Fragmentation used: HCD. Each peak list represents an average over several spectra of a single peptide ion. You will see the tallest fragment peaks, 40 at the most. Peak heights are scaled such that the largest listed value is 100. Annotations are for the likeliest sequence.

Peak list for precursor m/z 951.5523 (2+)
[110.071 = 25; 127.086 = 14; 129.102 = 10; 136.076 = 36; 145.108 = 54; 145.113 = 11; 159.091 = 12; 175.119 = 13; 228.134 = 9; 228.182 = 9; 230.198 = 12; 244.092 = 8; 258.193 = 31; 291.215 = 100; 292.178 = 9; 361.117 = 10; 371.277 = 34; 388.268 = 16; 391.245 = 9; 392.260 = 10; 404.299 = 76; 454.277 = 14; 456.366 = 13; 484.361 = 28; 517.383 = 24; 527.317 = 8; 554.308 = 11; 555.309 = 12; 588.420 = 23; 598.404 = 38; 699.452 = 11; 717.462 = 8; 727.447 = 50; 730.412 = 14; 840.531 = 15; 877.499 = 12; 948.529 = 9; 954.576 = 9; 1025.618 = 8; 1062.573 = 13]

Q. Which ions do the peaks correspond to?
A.
* 291.215 = y1
* 404.299 = y2
* 517.383 = y3
* 588.420 = y4
* 717.462 = y5
* 877.499 = y6
* 948.529 = y7
* 1062.573 = y8
* 258.193 = b1
* 371.277 = b2
* 484.361 = b3
* 598.404 = b4
* 727.447 = b5
* 840.531 = b6
* 954.576 = b7
* 1025.618 = b8
* 699.452 = y5-H2O
* 230.198 = a1
* 456.366 = a3
* 228.134 = int(LN)
* 244.092 = int(NE)
* 361.117 = int(AC(cam)E)
* 145.108 = tag ion

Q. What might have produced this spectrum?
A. (itraq4)-LLLNEINAC(cam)EAILK(itraq4)
Confidence: 0.99
Close rivals: none in contention

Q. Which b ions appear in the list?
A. b1, b2, b3, b4, b5, b6, b7 and b8.

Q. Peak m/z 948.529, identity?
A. m/z 948.529 = y7; the last 7 residues (ACEAILK), charge 1+.

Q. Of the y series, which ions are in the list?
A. y1, y2, y3, y4, y5, y6, y7 and y8.